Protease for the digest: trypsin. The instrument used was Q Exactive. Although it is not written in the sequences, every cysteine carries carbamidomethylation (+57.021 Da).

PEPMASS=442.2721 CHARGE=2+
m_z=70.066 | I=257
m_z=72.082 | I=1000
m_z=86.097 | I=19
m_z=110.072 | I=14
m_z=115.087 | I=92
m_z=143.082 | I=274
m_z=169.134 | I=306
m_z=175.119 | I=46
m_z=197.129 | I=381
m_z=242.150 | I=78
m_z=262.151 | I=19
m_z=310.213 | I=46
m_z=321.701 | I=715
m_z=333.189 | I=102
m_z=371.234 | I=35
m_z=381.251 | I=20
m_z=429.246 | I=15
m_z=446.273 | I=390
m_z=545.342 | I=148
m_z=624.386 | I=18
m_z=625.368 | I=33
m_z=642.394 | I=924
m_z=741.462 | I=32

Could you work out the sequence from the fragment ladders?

Since the precursor at m/z 442.2721 has charge 2+, its neutral mass is 882.530 Da.

y series (read from the C-terminus; start 19.018, water plus a proton):
y1 175.119: +156.101 = R
y2 262.151: +87.032 = S
y3 333.189: +71.038 = A
y4 446.273: +113.084 = L/I
y5 545.342: +99.069 = V
y6 642.394: +97.052 = P
y7 741.462: +99.068 = V
The gap from the last y ion to the whole peptide (MH+) is 142.07, which corresponds to possibly A + A

b series, reading in from the N-terminus, initial value a proton (1.007):
b2 143.082: +142.075 = possibly A + A
b3 242.150: +99.068 = V

Partial sequence: {142.075}VPVLASR. Each L may be isoleucine.

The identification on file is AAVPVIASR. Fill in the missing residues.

- AA: calculated 142.074, observed 142.075
The peptide's calculated mass is 882.529 Da.

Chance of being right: 99%
Peak assignments: 70.066: immonium P | 72.082: immonium V | 86.097: immonium L/I | 115.087: a2 | 143.082: b2 | 169.134: int(VP-CO) | 175.119: y1 | 197.129: int(VP) | 242.150: b3 | 262.151: y2 | 310.213: int(PVI) | 321.701: y6++ | 333.189: y3 | 371.234: y7++ | 381.251: int(PVIA) | 429.246: y4-NH3 | 446.273: y4 | 545.342: y5 | 624.386: y6-H2O | 625.368: y6-NH3 | 642.394: y6 | 741.462: y7